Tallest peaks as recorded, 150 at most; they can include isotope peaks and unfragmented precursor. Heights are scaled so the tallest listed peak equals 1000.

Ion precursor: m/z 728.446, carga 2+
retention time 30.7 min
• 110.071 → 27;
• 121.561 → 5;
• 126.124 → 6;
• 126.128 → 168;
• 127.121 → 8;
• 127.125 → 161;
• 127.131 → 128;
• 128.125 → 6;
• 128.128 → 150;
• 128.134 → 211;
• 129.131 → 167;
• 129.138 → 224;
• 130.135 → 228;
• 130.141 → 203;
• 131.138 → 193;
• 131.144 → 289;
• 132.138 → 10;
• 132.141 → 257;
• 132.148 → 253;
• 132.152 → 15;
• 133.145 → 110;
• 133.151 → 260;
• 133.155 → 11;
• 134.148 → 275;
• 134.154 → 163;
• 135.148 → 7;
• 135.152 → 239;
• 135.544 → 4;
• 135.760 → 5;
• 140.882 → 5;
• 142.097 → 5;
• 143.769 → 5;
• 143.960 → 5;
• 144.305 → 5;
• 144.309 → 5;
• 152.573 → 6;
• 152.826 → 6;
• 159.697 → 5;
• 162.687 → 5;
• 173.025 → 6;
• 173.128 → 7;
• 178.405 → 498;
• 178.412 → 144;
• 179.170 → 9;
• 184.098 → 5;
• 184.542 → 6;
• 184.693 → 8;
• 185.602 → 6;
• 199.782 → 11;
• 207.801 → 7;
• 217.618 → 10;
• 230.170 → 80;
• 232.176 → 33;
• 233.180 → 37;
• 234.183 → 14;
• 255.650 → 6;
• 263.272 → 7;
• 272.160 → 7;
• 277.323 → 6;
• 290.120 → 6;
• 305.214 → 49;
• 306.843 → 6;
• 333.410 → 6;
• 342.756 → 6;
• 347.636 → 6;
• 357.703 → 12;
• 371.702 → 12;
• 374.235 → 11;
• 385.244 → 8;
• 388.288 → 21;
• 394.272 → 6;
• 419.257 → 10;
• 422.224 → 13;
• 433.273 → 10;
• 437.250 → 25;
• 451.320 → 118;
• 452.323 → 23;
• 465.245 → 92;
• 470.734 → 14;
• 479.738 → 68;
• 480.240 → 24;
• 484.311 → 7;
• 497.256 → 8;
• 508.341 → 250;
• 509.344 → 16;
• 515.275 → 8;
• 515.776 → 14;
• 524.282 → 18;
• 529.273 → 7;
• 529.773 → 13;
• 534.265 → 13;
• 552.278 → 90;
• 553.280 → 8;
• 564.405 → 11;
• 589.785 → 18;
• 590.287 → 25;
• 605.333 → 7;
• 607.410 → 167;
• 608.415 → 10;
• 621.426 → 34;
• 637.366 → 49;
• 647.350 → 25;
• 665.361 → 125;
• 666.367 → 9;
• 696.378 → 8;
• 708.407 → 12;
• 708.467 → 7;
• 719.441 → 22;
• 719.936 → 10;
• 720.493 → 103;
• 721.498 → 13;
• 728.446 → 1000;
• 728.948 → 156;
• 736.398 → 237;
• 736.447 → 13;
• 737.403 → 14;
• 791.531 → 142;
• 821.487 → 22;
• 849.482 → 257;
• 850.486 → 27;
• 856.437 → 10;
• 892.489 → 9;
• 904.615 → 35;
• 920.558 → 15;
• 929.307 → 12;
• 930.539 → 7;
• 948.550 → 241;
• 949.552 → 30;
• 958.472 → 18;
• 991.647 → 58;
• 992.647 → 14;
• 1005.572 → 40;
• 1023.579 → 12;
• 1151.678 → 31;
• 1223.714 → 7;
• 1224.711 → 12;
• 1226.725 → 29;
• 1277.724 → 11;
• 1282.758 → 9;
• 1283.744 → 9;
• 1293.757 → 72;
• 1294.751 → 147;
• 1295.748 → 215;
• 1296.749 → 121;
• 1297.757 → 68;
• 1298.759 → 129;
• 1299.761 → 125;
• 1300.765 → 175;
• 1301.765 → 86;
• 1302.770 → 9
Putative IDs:
  [TMTpro]-C[Carbamidomethyl]SIALVGK[TMTpro] | 99%
Monoisotopic mass: 1454.8776 Da
Share of listed intensity explained: 73%
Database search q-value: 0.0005
Peak annotations: reporter = 126.12; reporter = 126.13; reporter = 127.12; reporter = 127.13; reporter = 127.13; reporter = 128.13; reporter = 128.13; reporter = 128.13; reporter = 129.13; reporter = 129.14; reporter = 130.14; reporter = 130.14; reporter = 131.14; reporter = 131.14; reporter = 132.14; reporter = 132.14; reporter = 132.15; reporter = 132.15; reporter = 133.15; reporter = 133.15; reporter = 133.16; reporter = 134.15; reporter = 134.15; reporter = 135.15; reporter = 135.15; SIA internal = 272.16; intact tag = 305.21; SIAL internal = 385.24; a1 = 437.25; y1 = 451.32; y1+i = 452.32; b1 = 465.25; y2 = 508.34; y2+i = 509.34; a2 = 524.28; b2-H2O = 534.27; b2 = 552.28; b2+i = 553.28; y3 = 607.41; y3+i = 608.42; a3 = 637.37; b3-H2O = 647.35; b3 = 665.36; b3+i = 666.37; a4 = 708.41; precursor-H2O(2+) = 719.44; y4 = 720.49; y4+i = 721.50; precursor(2+) = 728.45; precursor(2+)+i = 728.95; b4 = 736.40; b4+i = 737.40; y5 = 791.53; a5 = 821.49; b5 = 849.48; b5+i = 850.49; y6 = 904.62; a6 = 920.56; b6-H2O = 930.54; b6 = 948.55; b6+i = 949.55; y7 = 991.65; y7+i = 992.65; b7 = 1005.57

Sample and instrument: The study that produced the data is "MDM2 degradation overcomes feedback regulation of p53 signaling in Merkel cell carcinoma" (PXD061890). Sampled organism(s): Homo sapiens. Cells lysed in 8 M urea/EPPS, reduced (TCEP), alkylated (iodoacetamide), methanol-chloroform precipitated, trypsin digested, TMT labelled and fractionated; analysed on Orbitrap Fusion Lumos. The proteins underwent trypsin digestion. Instrument: Orbitrap Fusion Lumos (fragmentation by HCD).